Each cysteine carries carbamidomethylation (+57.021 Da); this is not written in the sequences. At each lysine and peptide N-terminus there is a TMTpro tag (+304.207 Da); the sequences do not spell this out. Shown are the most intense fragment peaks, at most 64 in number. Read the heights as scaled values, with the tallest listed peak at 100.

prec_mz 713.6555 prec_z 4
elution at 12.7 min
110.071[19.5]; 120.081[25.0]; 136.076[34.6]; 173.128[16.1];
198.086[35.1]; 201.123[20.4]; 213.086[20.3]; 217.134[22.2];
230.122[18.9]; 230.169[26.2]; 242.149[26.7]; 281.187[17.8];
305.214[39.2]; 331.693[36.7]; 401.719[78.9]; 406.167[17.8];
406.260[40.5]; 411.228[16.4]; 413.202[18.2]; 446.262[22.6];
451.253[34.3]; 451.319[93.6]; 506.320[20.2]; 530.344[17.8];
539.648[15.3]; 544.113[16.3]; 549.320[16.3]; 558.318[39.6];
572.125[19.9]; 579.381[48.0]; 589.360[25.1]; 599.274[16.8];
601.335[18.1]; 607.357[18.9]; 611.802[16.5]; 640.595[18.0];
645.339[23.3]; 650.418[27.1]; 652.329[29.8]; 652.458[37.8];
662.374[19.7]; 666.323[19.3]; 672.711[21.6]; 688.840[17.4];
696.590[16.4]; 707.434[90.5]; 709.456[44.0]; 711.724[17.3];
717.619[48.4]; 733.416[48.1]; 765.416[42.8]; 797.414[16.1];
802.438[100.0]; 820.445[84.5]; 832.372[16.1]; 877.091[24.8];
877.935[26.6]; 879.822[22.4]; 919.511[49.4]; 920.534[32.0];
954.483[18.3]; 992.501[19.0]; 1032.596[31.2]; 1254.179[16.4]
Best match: TQAGASVITVETVIQENVGAQK (0.99)
Elemental formula: C111[13C]14H213N29[15N]4O41
Precursor mass error: -0.7 ppm
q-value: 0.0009
Protein match: Band 4.1-like protein 2 (EPB41L2, O43491)
Taxon: Homo sapiens
Precursor neutral mass: 2850.593 Da
Peak annotations:
802.438: b6-H2O
451.319: y1
707.434: y4
820.445: b6
919.511: b7
733.416: b5
579.381: y2
406.260: b1
305.214: whole tag
920.534: y6
1032.596: b8
650.418: y3
506.320: a2
662.374: b4

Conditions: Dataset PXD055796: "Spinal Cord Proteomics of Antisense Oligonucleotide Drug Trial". The biological source of the sample is Homo sapiens. Experimental condition: run type: fraction series; material: spinal cord tissue; extract: high-pH reversed-phase peptide fraction; fraction: 86. Proteolytic enzyme: trypsin. Run on Orbitrap Astral, fragmented with HCD.